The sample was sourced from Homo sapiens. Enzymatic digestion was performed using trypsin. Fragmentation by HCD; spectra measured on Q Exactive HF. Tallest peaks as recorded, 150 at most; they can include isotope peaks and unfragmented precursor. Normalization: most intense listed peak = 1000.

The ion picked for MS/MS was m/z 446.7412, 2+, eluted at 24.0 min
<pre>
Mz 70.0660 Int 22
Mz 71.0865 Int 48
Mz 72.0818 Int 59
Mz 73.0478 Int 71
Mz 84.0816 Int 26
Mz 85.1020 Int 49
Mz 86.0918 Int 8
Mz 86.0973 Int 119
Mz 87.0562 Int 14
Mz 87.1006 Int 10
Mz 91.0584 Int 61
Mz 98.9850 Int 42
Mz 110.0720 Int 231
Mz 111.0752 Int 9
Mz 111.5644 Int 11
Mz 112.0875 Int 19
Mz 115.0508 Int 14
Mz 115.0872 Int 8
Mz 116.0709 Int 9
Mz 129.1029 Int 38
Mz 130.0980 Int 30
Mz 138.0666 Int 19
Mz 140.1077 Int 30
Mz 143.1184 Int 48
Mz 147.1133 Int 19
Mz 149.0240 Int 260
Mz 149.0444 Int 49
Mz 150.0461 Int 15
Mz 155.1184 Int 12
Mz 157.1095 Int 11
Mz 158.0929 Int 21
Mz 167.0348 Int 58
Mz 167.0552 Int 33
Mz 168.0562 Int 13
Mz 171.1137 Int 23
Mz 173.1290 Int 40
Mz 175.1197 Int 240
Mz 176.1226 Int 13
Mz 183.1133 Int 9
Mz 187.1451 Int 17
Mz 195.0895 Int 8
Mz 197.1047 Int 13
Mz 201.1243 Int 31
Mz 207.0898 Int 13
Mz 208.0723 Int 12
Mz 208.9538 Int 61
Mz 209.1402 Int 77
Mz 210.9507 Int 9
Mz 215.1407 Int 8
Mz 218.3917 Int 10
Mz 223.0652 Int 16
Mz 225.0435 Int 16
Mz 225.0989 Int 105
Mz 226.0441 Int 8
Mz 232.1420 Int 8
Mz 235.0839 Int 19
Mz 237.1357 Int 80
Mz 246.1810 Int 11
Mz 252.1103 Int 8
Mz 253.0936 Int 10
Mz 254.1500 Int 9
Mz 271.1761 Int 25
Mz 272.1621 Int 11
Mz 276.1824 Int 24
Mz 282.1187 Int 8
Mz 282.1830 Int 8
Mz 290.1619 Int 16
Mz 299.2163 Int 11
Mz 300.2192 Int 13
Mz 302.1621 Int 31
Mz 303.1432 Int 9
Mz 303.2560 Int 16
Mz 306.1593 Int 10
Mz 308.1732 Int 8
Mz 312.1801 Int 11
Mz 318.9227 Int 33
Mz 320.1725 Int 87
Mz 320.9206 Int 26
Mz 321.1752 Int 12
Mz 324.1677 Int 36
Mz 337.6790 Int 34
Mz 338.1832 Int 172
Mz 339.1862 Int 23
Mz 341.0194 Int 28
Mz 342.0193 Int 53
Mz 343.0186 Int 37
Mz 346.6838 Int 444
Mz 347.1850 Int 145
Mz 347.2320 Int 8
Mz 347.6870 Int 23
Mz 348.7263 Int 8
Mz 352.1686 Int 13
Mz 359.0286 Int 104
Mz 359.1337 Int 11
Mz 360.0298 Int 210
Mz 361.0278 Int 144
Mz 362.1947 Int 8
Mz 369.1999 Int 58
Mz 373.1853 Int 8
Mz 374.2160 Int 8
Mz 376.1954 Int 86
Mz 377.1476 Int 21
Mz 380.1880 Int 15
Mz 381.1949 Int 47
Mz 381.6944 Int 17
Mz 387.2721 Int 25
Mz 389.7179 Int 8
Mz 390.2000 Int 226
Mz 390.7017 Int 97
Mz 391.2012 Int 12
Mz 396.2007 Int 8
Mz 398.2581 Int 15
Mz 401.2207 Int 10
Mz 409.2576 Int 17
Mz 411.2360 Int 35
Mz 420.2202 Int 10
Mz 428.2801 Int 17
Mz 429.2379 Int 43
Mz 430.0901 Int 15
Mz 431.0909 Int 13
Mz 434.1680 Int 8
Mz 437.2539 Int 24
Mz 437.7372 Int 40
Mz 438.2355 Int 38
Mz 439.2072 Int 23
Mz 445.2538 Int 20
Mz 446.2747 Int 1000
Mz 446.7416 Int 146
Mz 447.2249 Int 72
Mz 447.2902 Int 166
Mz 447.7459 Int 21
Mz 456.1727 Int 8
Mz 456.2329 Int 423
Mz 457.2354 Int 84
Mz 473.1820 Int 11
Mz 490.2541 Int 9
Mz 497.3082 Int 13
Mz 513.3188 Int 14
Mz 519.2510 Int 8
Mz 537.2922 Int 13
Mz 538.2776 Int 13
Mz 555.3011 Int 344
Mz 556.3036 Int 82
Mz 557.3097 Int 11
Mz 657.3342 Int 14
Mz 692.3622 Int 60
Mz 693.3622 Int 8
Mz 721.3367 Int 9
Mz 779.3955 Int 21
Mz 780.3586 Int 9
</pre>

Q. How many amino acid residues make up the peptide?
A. Number of residues: 8.

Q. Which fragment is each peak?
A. 175.1197: y1; 312.1801: y2; 369.1999: y3; 456.2329: y4; 555.3011: y5; 692.3622: y6; 346.6838: y6++; 779.3955: y7; 390.2000: y7++; 201.1243: b2; 338.1832: b3; 437.2539: b4; 157.1095: y1-H2O; 158.0929: y1-NH3; 439.2072: y4-NH3; 537.2922: y5-H2O; 538.2776: y5-NH3; 337.6790: y6-H2O++; 381.1949: y7-H2O++; 183.1133: b2-H2O; 320.1725: b3-H2O; 173.1290: a2; 409.2576: a4; 437.7372: p-H2O++; 446.7416: p++; 195.0895: int. GH; 197.1047: int. SH-CO; 207.0898: int. SH-H2O; 209.1402: int. HV-CO; 225.0989: int. SH; 237.1357: int. HV; 282.1187: int. SGH; 306.1593: int. SHV-H2O; 324.1677: int. SHV; 72.0818: imm. V; 86.0973: imm. L/I; 110.0720: imm. H; 112.0875: imm. R-NH3; 87.1006: imm. L/I 13C; 111.0752: imm. H 13C; 176.1226: y1 13C; 321.1752: b3-H2O 13C; 339.1862: b3 13C; 347.1850: y6++ 13C; 347.6870: y6++ 13C2; 381.6944: y7-H2O++ 13C; 390.7017: y7++ 13C; 391.2012: y7++ 13C2; 438.2355: p-H2O++ 13C; 457.2354: y4 13C; 556.3036: y5 13C; 557.3097: y5 13C2; 693.3622: y6 13C

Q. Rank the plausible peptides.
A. LSHVSGHR
Confidence in the match: very high
Alternatives: none close

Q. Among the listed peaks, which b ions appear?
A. b2, b3 and b4.